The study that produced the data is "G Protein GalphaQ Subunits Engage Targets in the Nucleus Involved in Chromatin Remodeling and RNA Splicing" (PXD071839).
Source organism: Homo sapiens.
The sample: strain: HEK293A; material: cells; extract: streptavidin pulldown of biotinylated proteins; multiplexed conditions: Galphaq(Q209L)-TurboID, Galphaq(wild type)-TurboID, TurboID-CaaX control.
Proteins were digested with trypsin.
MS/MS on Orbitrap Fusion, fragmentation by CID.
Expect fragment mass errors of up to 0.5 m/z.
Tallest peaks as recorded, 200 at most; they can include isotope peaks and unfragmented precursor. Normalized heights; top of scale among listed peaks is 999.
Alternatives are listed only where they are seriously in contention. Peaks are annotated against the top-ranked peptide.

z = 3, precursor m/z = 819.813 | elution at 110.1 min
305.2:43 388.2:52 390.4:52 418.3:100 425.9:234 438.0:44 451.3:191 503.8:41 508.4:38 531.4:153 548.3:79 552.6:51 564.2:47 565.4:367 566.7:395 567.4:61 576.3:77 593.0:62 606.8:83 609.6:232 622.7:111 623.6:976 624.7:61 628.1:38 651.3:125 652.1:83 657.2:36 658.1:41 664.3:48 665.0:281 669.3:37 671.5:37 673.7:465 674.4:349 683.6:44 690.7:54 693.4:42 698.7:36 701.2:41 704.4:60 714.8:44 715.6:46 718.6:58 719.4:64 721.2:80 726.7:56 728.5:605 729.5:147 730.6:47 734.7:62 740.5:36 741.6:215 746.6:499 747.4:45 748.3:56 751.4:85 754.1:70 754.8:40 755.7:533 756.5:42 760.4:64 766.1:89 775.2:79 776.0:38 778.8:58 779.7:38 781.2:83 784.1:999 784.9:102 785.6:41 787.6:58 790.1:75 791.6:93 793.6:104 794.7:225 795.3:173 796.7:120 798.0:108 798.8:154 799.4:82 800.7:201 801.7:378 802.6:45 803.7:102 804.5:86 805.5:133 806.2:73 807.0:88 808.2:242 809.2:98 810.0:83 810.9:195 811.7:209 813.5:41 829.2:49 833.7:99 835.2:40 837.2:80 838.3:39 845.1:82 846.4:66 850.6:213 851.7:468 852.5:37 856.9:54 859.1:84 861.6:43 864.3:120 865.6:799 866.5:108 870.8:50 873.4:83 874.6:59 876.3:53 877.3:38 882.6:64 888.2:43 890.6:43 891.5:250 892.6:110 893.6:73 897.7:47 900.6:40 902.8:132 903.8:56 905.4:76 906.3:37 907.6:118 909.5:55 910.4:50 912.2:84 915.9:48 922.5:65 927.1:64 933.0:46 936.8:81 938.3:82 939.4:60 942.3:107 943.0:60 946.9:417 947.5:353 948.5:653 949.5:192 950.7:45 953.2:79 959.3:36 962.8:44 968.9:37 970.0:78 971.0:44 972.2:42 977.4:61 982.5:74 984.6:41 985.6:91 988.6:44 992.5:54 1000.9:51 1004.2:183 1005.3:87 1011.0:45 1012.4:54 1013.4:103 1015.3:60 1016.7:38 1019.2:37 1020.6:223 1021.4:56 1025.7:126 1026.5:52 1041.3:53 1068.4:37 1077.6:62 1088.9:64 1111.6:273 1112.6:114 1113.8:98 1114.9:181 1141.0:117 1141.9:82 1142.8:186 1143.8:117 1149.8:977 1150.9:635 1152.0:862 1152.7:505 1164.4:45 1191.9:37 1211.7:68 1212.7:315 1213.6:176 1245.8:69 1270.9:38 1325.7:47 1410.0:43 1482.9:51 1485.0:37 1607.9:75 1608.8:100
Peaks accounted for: 451.3 -> y1, 565.4 -> y2, 728.5 -> y3, 891.5 -> y4, 948.5 -> y5, 1111.6 -> y6, 1212.7 -> y7, 606.8 -> y7^2, 1325.7 -> y8, 1607.9 -> y11, 1020.6 -> y12^2, 418.3 -> b1, 850.6 -> b2, 425.9 -> b2^2, 531.4 -> b4^2, 1245.8 -> b6, 623.6 -> b6^2, 673.7 -> b7^2, 755.7 -> b8^2, 784.1 -> b9^2, 865.6 -> b10^2, 946.9 -> b11^2, 1004.2 -> b12^2, 665.0 -> b7-18^2, 746.6 -> b8-18^2, 938.3 -> b11-18^2, 729.5 -> y3 13C, 892.6 -> y4 13C, 949.5 -> y5 13C, 1112.6 -> y6 13C, 1213.6 -> y7 13C
Candidates, best first:
1. [TMTpro]-IK[TMTpro]PNAITYGYYNK[TMTpro], probability 99%
Chemical formula: C97[13C]21H184N20[15N]6O29
Share of listed intensity explained: 37%
Source protein: DENN domain-containing protein 4C (DENND4C, Q5VZ89)
Location: 851-863
Measured neutral mass: 2456.417 Da